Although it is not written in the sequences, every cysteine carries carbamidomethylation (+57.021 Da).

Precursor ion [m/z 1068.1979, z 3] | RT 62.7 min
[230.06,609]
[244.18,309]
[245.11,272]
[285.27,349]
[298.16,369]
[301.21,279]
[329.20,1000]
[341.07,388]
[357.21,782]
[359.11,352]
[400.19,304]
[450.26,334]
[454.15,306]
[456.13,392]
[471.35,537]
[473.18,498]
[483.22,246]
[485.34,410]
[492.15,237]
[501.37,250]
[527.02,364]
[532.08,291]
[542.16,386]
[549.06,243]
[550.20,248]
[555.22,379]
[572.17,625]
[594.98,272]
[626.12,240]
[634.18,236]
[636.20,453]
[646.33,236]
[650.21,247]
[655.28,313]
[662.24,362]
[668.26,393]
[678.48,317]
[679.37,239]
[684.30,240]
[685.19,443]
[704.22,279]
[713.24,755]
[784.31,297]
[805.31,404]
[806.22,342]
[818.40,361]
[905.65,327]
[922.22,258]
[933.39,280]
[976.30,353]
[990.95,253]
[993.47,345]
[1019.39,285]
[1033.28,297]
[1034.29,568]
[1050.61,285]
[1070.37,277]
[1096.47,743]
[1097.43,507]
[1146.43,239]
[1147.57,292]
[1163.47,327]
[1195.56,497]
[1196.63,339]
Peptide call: NDVYGILGNTLVDGQNNGYVYDYLANPLK
Assignment confidence: near certain, 99%
Could also be: none found
Mods: none | Calculated mass: 3201.5619 Da | Explained intensity: 32% | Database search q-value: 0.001 | From protein: ESX secretion system protein YueB (yueB, O32101) | Position in protein: 864-892 | Protein's organism: Bacillus subtilis | Neutral mass: 3201.572 Da | Order not shown by the fragments: N1-D2, G5-I6, L7-Y19, P27-K29
Fragment matches: 329.20 b3, 357.21 y3, 1096.47 y9, 230.06 b2, 471.35 y4, 1097.43 y9 iso1, 1195.56 y10, 542.16 y5, 662.24 b6, 818.40 y7, 1196.63 y10 iso1, 655.28 y6, 532.08 b5-NH3, 933.39 y8, 549.06 b5 or y9(2+), 492.15 b4

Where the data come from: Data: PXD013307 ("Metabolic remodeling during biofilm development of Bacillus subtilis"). The sample comes from Bacillus subtilis subsp. subtilis NCIB 3610 = ATCC 6051 = DSM 10. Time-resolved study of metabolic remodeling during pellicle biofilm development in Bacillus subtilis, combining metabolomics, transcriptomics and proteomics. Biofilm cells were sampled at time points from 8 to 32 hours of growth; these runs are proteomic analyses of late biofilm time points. Protease: trypsin. Fragmentation was carried out by HCD. Expect fragment mass errors of up to 0.5 m/z.